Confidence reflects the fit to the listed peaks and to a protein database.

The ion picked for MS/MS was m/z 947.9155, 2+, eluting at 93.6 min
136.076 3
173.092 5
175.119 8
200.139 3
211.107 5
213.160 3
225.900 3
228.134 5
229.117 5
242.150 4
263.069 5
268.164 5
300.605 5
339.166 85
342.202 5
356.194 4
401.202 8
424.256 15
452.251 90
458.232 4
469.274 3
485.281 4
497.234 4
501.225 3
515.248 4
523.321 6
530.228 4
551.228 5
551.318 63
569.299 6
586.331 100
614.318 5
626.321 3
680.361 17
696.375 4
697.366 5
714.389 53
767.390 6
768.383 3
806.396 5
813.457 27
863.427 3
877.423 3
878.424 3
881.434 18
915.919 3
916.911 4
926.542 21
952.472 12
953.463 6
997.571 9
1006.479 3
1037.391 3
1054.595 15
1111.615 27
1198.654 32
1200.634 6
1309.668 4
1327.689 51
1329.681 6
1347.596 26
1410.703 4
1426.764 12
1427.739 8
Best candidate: ATLDM(+15.99)PDEEFRFNFF - high, 90%
Formula: C87H119N19O27S | Theoretical neutral mass: 1893.8244 Da | Error: -4.2 ppm | Bond coverage: 5 of 14 | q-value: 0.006 | Precursor neutral mass: 1893.816 Da
Identified fragments:
m/z 1347.596: y10+
m/z 401.202: b4+
m/z 173.092: b2+
m/z 268.164: b3-H2O+
m/z 530.228: b5-H2O+
m/z 915.919: p-CH4SO++
m/z 877.423: y6+
m/z 1006.479: y7+

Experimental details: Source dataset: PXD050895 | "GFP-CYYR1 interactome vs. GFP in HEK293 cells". The sample material stems from Homo sapiens. Experimental condition: strain: HEK293; material: cell lysate; extract: GFP-Trap affinity pull-down. Proteins were cut into peptides with trypsin. Fragmentation by HCD; spectra measured on Q Exactive HF-X.